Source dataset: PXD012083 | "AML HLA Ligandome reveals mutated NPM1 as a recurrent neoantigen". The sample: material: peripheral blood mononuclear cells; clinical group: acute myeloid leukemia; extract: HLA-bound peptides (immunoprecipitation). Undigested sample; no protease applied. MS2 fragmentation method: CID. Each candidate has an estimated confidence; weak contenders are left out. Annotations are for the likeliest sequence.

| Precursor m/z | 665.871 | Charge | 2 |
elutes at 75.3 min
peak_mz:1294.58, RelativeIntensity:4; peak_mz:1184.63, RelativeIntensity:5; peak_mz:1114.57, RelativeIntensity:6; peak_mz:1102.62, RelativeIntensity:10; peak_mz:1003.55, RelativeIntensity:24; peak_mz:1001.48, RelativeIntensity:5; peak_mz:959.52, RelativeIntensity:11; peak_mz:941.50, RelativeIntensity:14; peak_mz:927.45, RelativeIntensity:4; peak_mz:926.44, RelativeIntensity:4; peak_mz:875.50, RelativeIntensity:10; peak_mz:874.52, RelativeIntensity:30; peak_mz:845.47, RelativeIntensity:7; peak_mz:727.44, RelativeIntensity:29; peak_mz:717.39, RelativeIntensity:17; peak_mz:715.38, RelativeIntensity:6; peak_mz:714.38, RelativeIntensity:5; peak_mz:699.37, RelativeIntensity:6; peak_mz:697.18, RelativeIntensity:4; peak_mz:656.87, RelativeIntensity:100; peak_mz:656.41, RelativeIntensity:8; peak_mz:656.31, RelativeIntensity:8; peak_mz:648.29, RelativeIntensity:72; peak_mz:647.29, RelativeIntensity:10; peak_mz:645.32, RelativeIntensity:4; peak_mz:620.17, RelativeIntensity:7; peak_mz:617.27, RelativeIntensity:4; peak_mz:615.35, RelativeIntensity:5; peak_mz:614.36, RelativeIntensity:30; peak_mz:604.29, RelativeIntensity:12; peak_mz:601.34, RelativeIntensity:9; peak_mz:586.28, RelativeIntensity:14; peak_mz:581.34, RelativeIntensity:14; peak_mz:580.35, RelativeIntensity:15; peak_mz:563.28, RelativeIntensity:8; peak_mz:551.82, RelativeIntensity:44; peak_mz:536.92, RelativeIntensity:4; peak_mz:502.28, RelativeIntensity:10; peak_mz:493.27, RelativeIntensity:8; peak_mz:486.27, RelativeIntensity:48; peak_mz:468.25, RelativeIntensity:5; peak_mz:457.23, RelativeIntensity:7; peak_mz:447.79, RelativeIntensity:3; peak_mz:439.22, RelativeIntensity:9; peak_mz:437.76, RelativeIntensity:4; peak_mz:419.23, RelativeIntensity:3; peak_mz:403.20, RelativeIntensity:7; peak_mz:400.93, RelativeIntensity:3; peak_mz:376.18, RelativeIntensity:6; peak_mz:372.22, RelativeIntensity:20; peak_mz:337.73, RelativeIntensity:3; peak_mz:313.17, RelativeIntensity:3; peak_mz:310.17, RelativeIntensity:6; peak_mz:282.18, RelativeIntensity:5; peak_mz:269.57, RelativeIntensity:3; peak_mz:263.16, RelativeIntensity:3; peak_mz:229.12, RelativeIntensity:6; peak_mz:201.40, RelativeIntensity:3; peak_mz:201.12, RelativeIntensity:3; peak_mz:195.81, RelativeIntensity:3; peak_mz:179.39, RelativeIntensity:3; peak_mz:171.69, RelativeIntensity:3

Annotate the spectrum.
m/z 372.22: y3 +PQK
m/z 486.27: y4 +N
m/z 614.36: y5 +K
m/z 727.44: y6 +L
m/z 874.52: y7 +F
m/z 437.76: y7^2
m/z 1003.55: y8 +E
m/z 502.28: y8^2
m/z 1102.62: y9 +V
m/z 551.82: y9^2
m/z 601.34: y10^2 +V
m/z 229.12: b2 +EV
m/z 457.23: b4 +VE
m/z 604.29: b5 +F
m/z 717.39: b6 +L
m/z 845.47: b7 +K
m/z 959.52: b8 +N
m/z 1184.63: b10 +PQ
m/z 493.27: y8-H2O^2
m/z 310.17: b3-H2O
m/z 439.22: b4-H2O
m/z 586.28: b5-H2O
m/z 699.37: b6-H2O
m/z 941.50: b8-H2O
m/z 201.12: a2
m/z 656.87: precursor-H2O^2
m/z 376.18: int VEF

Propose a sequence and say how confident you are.
1. EVVEFLKNPQK, high, 99%

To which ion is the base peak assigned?
m/z 656.87 is due to precursor-H2O^2, that is, the whole peptide after loss of water.

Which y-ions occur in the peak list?
y3, y4, y5, y6, y7, y8, y9 and y10.

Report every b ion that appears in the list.
b2, b4, b5, b6, b7, b8 and b10.

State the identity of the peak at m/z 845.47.
The peak at m/z 845.47 is the ion b7, which here means the first 7 residues (EVVEFLK), charge 1+.